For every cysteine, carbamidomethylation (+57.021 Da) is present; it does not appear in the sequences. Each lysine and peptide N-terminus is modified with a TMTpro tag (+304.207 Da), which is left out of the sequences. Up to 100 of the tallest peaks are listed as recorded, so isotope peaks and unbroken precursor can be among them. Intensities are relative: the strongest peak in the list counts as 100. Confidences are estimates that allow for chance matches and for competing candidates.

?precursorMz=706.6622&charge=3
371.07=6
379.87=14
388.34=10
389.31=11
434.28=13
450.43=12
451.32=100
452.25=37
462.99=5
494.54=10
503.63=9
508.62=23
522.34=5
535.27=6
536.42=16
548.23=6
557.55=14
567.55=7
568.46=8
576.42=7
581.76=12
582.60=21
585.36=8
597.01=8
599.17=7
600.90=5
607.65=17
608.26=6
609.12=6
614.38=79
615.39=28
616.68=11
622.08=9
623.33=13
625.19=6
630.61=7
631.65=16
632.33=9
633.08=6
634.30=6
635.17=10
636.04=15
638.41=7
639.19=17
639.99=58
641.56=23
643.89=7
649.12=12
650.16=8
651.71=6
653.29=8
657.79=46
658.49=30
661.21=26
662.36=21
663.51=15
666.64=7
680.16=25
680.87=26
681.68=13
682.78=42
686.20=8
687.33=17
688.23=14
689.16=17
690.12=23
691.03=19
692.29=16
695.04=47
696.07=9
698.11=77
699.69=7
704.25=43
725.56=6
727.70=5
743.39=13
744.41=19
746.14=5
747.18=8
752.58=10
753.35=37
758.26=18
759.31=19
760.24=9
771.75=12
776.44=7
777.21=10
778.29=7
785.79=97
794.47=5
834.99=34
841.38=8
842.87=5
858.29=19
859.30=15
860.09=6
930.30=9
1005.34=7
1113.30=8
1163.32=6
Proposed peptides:
1. ETGS(ph)PPCFDEYK - 0.90
2. ET(ph)GSPPCFDEYK - 0.05
These differ only in where the modification sits.
Chemical formula: C78[13C]14H139N16[15N]4O32PS
Calculated mass: 2116.9674 Da
Precursor error: -1.2 ppm
Explained intensity: 31%
Bond coverage: 9 of 11
From protein: PR domain zinc finger protein 2 (Prdm2, A2A7B5)
Location: 789-800
Order not shown by the fragments: G3-S4, P6-C7
Ions assigned (first sequence):
- 451.32: y1
- 614.38: y2
- 743.39: y3
- 858.29: y4
- 631.65: y7^2
- 842.87: y11^2
- 434.28: b1
- 535.27: b2
- 759.31: b4
- 1113.30: b7
- 557.55: b7^2
- 841.38: y4-NH3
- 581.76: b8-H3PO4^2
- 639.19: b9-H3PO4^2
- 704.25: b10-H3PO4^2
- 785.79: b11-H3PO4^2
- 452.25: y1 13C
- 615.39: y2 13C
- 760.24: b4 13C

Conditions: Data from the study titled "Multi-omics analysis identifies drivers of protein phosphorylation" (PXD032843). The sample was prepared from Mus musculus. Experimental condition: strain: Collaborative Cross strains (mixed in multiplex); material: kidney; treatment: fasted 6 hours; extract: Fe-NTA phosphopeptide enrichment; multiplexed samples: male and female mice of 58 Collaborative Cross strains plus pooled reference. The proteins were cleaved with trypsin. MS2 fragmentation method: CID. The fragment scans are low resolution (about ±0.5 m/z).